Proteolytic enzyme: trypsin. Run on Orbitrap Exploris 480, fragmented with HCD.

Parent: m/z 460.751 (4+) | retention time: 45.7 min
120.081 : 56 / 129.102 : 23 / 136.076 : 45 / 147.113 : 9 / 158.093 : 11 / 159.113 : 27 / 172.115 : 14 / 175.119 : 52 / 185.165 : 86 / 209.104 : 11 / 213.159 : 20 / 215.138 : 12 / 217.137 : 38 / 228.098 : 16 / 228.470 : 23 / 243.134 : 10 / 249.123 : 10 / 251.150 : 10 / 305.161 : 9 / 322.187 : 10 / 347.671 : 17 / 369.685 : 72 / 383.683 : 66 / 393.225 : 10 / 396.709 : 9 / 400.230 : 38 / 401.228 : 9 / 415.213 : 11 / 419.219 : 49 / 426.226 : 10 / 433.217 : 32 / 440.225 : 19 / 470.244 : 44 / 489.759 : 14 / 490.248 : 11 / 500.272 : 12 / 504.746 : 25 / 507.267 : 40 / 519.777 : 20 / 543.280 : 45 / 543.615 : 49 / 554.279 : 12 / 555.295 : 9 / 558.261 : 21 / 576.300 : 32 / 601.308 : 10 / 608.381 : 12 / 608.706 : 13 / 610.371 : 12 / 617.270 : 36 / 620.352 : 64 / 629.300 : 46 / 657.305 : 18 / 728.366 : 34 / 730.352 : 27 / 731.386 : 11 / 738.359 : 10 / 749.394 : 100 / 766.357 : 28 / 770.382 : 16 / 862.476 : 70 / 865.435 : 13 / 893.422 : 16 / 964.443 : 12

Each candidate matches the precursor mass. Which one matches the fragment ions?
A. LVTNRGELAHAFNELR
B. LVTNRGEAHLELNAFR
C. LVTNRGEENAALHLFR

B - LVTNRGEAHLELNAFR. Count of matched b and y ions: 5 for A, 12 for B and 5 for C.

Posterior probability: 99%
Explained peaks:
120.081 → immonium F
158.093 → y1-NH3
175.119 → y1
185.165 → a2
213.159 → b2
305.161 → y2-NH3
322.187 → y2
393.225 → y3
489.759 → b9²⁺
500.272 → y8²⁺
507.267 → y4
543.280 → y14³⁺
543.615 → y14³⁺ 13C
576.300 → y15³⁺
620.352 → y5
731.386 → y6-H2O
749.394 → y6
862.476 → y7